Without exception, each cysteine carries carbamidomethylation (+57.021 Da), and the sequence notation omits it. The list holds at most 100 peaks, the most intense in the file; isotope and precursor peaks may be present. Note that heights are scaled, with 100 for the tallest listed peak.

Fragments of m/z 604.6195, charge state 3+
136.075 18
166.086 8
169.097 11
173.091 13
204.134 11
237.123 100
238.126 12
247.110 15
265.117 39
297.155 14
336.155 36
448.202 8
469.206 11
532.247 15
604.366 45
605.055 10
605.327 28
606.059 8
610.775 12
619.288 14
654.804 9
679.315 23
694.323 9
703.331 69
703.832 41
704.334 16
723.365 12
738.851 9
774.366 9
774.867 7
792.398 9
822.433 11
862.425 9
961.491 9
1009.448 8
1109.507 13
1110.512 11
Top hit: TYAAPAQGDDVFKDEGK, probability 99%
Modified residues: none
Formula: C79H118N20O29
Precursor error: -0.4 ppm
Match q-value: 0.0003
Precursor neutral mass: 1810.837 Da
Ions assigned:
Y immonium	136.075
int(AP)	169.097
y2	204.134
a2	237.123
a2 M+1	238.126
b2-H2O	247.110
b2	265.117
int(PAQ)	297.155
b3	336.155
y4	448.202
int(PAQGD)	469.206
y11-NH3++	610.775
y11++	619.288
y12++	654.804
y13-H2O++	694.323
y6	723.365
y14++	738.851
y15++	774.366
y15++ M+1	774.867
y7	822.433
y10	1109.507
y10 M+1	1110.512

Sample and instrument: Metaproteomic analysis of biological traces recovered from historical garments to identify proteins from humans, microbes and other organisms. Thirteen textile samples were analysed. Experimental condition: material: biological traces on historical clothing; extract: SDS-PAGE single band, trypsin digest. Proteolysis: trypsin. Acquisition instrument: Orbitrap Astral.